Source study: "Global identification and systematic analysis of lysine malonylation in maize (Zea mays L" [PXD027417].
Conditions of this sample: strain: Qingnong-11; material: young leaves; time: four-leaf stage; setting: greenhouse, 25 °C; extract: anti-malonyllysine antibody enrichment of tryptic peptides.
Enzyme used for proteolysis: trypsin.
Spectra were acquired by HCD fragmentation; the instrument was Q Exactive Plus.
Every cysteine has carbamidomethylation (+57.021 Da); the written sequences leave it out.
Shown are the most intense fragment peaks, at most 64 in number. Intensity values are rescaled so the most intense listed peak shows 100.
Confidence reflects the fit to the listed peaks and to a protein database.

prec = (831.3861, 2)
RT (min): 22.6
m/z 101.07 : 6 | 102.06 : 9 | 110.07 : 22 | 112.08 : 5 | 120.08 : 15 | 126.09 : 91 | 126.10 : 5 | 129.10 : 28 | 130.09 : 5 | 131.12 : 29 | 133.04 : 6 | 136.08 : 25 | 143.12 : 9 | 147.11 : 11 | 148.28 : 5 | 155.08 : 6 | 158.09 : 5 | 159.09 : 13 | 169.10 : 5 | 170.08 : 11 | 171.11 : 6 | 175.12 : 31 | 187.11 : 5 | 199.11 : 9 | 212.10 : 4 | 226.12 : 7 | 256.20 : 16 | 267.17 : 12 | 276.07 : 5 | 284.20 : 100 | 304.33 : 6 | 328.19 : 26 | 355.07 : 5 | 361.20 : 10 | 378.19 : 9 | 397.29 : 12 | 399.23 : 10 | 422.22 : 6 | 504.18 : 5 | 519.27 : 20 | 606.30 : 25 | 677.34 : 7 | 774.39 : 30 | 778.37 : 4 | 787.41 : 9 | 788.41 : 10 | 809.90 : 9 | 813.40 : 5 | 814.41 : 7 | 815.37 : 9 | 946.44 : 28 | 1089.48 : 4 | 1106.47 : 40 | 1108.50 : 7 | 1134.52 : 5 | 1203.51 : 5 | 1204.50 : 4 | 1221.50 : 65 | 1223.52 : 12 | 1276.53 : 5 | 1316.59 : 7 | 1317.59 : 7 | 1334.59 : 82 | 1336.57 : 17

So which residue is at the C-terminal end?
It is arginine (R).

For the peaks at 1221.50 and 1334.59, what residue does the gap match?
The two peaks differ by 113.09; this matches leucine or isoleucine (L/I), residue mass 113.08.

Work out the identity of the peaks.
175.12 (y1), 361.20 (y2), 519.27 (y4), 606.30 (y5), 677.34 (y6), 774.39 (y7), 946.44 (y9), 1106.47 (y10), 1221.50 (y11), 1334.59 (y12), 328.19 (b2), 158.09 (y1-NH3), 813.40 (y8-H2O), 1316.59 (y12-H2O), 155.08 (GP internal), 169.10 (PA internal), 226.12 (GPA internal), 276.07 (DC internal), 504.18 (LDCD internal), 133.04 (immonium C(cam)), 159.09 (immonium W), 1317.59 (y12-H2O isotope)

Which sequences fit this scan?
LK[Malonyl]LDCDGPASGTWR
Est. probability: 0.99
Close rivals: none